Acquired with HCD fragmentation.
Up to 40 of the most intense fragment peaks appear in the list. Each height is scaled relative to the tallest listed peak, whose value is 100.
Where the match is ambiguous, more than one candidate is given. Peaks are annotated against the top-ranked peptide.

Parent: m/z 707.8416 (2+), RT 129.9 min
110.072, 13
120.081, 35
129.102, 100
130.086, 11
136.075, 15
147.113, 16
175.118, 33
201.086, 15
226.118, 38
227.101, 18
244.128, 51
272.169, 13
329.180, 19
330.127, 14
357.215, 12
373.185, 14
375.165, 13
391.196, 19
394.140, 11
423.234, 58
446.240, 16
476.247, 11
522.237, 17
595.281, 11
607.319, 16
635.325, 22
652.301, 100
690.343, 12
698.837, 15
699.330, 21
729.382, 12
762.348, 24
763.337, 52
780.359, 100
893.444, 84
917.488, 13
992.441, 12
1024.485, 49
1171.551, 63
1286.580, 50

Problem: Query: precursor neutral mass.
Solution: The value is 1413.669 Da, the product of (m/z − 1.00728) and 2.

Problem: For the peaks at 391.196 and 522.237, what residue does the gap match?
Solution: The distance between the peaks is 131.041, which fits the residue mass of methionine (M), 131.040.

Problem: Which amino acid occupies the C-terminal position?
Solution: R = arginine.

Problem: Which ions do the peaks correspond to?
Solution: 120.081 is imm(F), 175.118 is y1, 226.118 is b2-18, 227.101 is b2-17, 244.128 is b2, 373.185 is b3-18, 391.196 is b3, 394.140 is internal DFM, 423.234 is y3, 522.237 is b4, 595.281 is y5, 635.325 is b5, 652.301 is y6, 698.837 is prec-18^2+, 699.330 is prec-17^2+, 762.348 is y7-18, 763.337 is y7-17, 780.359 is y7, 893.444 is y8, 992.441 is b9, 1024.485 is y9, 1171.551 is y10, 1286.580 is y11

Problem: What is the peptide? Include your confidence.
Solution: KDFMIQGGDFTR
Confidence in the match: 0.99
Could also be: none

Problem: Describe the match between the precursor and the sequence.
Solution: The computed m/z is 707.8428; the error is therefore -1.7 ppm.

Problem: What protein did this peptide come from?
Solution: Peptidyl-prolyl cis-trans isomerase B (PPIB, P23284), residues 98 to 109.